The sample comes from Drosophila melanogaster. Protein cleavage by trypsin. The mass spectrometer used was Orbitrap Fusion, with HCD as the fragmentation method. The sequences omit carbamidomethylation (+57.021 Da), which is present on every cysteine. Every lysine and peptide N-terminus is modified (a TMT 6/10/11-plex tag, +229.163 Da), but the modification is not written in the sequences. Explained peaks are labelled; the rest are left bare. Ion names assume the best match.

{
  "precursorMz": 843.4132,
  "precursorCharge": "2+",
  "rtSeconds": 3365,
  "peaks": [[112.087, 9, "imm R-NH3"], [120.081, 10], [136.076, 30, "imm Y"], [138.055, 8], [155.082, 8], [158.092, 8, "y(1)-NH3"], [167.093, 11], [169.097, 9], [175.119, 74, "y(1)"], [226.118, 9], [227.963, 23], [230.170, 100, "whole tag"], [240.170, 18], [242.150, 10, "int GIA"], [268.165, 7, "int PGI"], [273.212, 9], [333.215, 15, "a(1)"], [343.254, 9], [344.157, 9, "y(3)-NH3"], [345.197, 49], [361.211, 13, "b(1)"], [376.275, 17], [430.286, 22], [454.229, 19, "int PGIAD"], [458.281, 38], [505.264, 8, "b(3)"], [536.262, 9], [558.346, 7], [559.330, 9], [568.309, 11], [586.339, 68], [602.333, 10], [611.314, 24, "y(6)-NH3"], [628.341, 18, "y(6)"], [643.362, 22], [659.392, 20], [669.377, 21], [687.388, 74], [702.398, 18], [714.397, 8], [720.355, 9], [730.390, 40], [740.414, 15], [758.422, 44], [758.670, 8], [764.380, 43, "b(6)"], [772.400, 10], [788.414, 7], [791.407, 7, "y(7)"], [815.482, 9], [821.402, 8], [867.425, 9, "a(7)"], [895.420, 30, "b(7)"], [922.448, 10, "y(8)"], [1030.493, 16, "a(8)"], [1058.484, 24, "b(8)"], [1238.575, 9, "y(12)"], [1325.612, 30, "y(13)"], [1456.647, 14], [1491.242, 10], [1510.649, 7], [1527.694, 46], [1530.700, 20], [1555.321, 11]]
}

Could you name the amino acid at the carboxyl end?
R, that is, arginine.

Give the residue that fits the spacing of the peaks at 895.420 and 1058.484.
gap=163.064; residue=tyrosine (Y); residue mass=163.063

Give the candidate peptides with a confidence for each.
MSGGTTMYPGIADR, 99%